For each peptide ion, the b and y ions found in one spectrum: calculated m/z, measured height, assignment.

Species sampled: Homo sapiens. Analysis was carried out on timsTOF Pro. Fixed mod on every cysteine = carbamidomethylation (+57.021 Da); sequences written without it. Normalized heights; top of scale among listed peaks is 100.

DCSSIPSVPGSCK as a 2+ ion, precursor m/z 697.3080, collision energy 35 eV
831.4029 -> I=100 <y8>; 451.1969 -> I=52 <y4>; 363.0969 -> I=52 <b3>; 1087.4724 -> I=45 <b11>; 563.2130 -> I=44 <b5>; 1031.5190 -> I=40 <y10>
548.2497 -> I=39 <y5>; 943.4189 -> I=33 <b9>; 734.3502 -> I=31 <y7>; 846.3662 -> I=28 <b8>; 944.4870 -> I=28 <y9>; 647.3181 -> I=23 <y6>

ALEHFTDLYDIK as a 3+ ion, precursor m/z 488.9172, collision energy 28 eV
538.2872 -> I=100 <y4>; 814.3730 -> I=99 <b7>; 651.3712 -> I=82 <y5>; 260.1969 -> I=77 <y2>; 576.2902 -> I=74 <y9(2+)>; 697.3535 -> I=71 <y11(2+)>
1151.5731 -> I=61 <y9>; 867.4458 -> I=58 <y7>; 375.2238 -> I=57 <y3>; 1014.5142 -> I=54 <y8>; 598.2984 -> I=53 <b5>; 640.8115 -> I=49 <y10(2+)>
766.3981 -> I=47 <y6>; 451.2299 -> I=44 <b4>; 1205.5474 -> I=44 <b10>; 699.3461 -> I=40 <b6>; 226.1186 -> I=31 <b4(2+)>; 927.4570 -> I=26 <b8>

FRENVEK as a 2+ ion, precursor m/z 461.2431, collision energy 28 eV
375.2238 -> I=100 <y3>; 774.4105 -> I=98 <y6>; 646.3307 -> I=94 <b5>; 618.3093 -> I=74 <y5>; 433.2194 -> I=68 <b3>; 775.3734 -> I=64 <b6>
304.1768 -> I=60 <b2>; 547.2623 -> I=7 <b4>

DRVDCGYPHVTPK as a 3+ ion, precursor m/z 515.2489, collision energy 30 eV
703.2828 -> I=100 <b6>; 678.3933 -> I=85 <y6>; 486.2307 -> I=85 <b4>; 352.1451 -> I=57 <b6(2+)>; 866.3461 -> I=47 <b7>; 550.7325 -> I=47 <b9(2+)>
339.7003 -> I=45 <y6(2+)>; 244.1656 -> I=43 <y2>; 371.2037 -> I=40 <b3>; 272.1353 -> I=38 <b2>; 646.2614 -> I=34 <b5>; 581.3406 -> I=32 <y5>
650.7906 -> I=32 <b11(2+)>; 963.3989 -> I=31 <b8>

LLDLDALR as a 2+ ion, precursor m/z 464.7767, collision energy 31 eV
702.3781 -> I=100 <y6>; 587.3511 -> I=67 <y5>; 359.2401 -> I=64 <y3>; 641.3505 -> I=48 <b6>; 227.1754 -> I=39 <b2>; 570.3134 -> I=33 <b5>
342.2024 -> I=31 <b3>; 815.4622 -> I=28 <y7>; 474.2671 -> I=20 <y4>

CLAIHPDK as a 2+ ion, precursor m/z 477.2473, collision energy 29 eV
359.1925 -> I=100 <y3>; 345.1591 -> I=92 <b3>; 680.3726 -> I=82 <y6>; 793.4567 -> I=49 <y7>; 274.1220 -> I=41 <b2>; 595.3021 -> I=33 <b5>
609.3355 -> I=30 <y5>; 496.2514 -> I=22 <y4>

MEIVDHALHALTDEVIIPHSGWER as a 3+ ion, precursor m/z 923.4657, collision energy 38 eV
719.3597 -> I=100 <y12(2+)>; 894.4535 -> I=100 <b16(2+)>; 950.9955 -> I=91 <b17(2+)>; 1193.6426 -> I=73 <y10>; 837.9114 -> I=71 <b15(2+)>; 1094.5741 -> I=56 <y9>
868.4060 -> I=40 <y7>; 634.2944 -> I=22 <y5>

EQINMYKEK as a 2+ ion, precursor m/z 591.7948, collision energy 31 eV
925.4811 -> I=100 <y7>; 404.2504 -> I=92 <y3>; 907.4342 -> I=77 <b7>; 616.2759 -> I=76 <b5>; 779.3392 -> I=68 <b6>; 812.3971 -> I=65 <y6>

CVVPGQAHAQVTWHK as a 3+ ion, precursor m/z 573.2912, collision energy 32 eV
680.3495 -> I=100 <y12(2+)>; 260.1064 -> I=82 <b2>; 729.8837 -> I=68 <y13(2+)>; 574.2875 -> I=59 <b11(2+)>; 631.8231 -> I=55 <y11(2+)>; 603.3123 -> I=53 <y10(2+)>
869.4628 -> I=53 <y7>; 1006.5217 -> I=50 <y8>; 571.2987 -> I=43 <y4>; 503.7645 -> I=38 <y8(2+)>; 284.1717 -> I=34 <y2>; 798.4257 -> I=31 <y6>
920.4407 -> I=30 <b9>; 786.3804 -> I=27 <b14(2+)>; 779.4178 -> I=23 <y14(2+)>; 670.3671 -> I=22 <y5>; 1359.6917 -> I=17 <y12>; 1262.6389 -> I=11 <y11>
359.1747 -> I=9 <b3>

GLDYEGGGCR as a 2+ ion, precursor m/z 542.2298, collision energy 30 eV
913.3469 -> I=100 <y8>; 506.2140 -> I=94 <y5>; 635.2566 -> I=78 <y6>; 392.1711 -> I=55 <y3>; 635.2672 -> I=53 <b6>; 449.1925 -> I=53 <y4>
449.2031 -> I=52 <b4>; 578.2457 -> I=51 <b5>; 286.1397 -> I=33 <b3>; 798.3199 -> I=21 <y7>

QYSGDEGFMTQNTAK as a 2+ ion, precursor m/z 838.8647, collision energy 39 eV
218.1499 -> I=100 <y2>; 292.1292 -> I=93 <b2>; 662.3468 -> I=93 <y6>; 1298.5681 -> I=89 <y12>; 561.2991 -> I=88 <y5>; 997.4772 -> I=87 <y9>
551.2096 -> I=83 <b5>; 433.2405 -> I=67 <y4>; 1126.5198 -> I=61 <y10>; 793.3873 -> I=55 <y7>; 940.4557 -> I=54 <y8>; 680.2522 -> I=41 <b6>